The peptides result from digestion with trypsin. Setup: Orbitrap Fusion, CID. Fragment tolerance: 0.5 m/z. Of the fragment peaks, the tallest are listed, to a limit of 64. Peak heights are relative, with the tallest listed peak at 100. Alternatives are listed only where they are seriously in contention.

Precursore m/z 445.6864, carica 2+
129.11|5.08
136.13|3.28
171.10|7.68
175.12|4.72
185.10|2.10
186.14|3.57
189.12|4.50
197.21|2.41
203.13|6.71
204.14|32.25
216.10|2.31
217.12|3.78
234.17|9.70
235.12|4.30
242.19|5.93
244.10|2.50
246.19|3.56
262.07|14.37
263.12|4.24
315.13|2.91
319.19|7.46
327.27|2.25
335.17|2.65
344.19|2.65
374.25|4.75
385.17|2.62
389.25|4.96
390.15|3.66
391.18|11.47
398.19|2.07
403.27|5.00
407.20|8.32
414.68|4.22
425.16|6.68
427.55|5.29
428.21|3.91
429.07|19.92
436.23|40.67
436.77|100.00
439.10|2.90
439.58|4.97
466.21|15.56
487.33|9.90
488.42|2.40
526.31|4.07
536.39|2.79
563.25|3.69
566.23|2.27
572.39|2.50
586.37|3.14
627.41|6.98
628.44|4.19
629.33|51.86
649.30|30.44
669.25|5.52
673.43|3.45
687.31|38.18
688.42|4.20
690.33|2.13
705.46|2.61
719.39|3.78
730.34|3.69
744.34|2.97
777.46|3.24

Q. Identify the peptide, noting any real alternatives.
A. C(cam)TYFDGK 99%

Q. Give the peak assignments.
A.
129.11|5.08 [y1-H2O]
136.13|3.28 [imm(Y)]
171.10|7.68 [?]
175.12|4.72 [?]
185.10|2.10 [?]
186.14|3.57 [y2-H2O]
189.12|4.50 [?]
197.21|2.41 [?]
203.13|6.71 [?]
204.14|32.25 [y2]
216.10|2.31 [?]
217.12|3.78 [?]
234.17|9.70 [a2]
235.12|4.30 [?]
242.19|5.93 [?]
244.10|2.50 [b2-H2O]
246.19|3.56 [?]
262.07|14.37 [b2]
263.12|4.24 [?]
315.13|2.91 [?]
319.19|7.46 [y3]
327.27|2.25 [?]
335.17|2.65 [?]
344.19|2.65 [?]
374.25|4.75 [?]
385.17|2.62 [?]
389.25|4.96 [?]
390.15|3.66 [?]
391.18|11.47 [?]
398.19|2.07 [?]
403.27|5.00 [?]
407.20|8.32 [b3-H2O]
414.68|4.22 [?]
425.16|6.68 [b3]
427.55|5.29 [?]
428.21|3.91 [?]
429.07|19.92 [?]
436.23|40.67 [?]
436.77|100.00 [precursor-H2O²⁺]
439.10|2.90 [?]
439.58|4.97 [?]
466.21|15.56 [y4]
487.33|9.90 [?]
488.42|2.40 [?]
526.31|4.07 [?]
536.39|2.79 [?]
563.25|3.69 [?]
566.23|2.27 [?]
572.39|2.50 [?]
586.37|3.14 [?]
627.41|6.98 [?]
628.44|4.19 [?]
629.33|51.86 [y5]
649.30|30.44 [?]
669.25|5.52 [b5-H2O]
673.43|3.45 [?]
687.31|38.18 [b5]
688.42|4.20 [b5 isotope]
690.33|2.13 [?]
705.46|2.61 [?]
719.39|3.78 [?]
730.34|3.69 [y6]
744.34|2.97 [b6]
777.46|3.24 [?]

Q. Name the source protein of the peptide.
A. Citrate synthase (AB1Y20_017497, A0AB34JKF2), residues 222 to 228.

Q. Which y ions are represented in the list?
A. y2, y3, y4, y5 and y6.

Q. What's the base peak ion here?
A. The ion precursor-H2O²⁺ accounts for m/z 436.77: the whole peptide after loss of water.

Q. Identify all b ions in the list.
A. b2, b3, b5 and b6.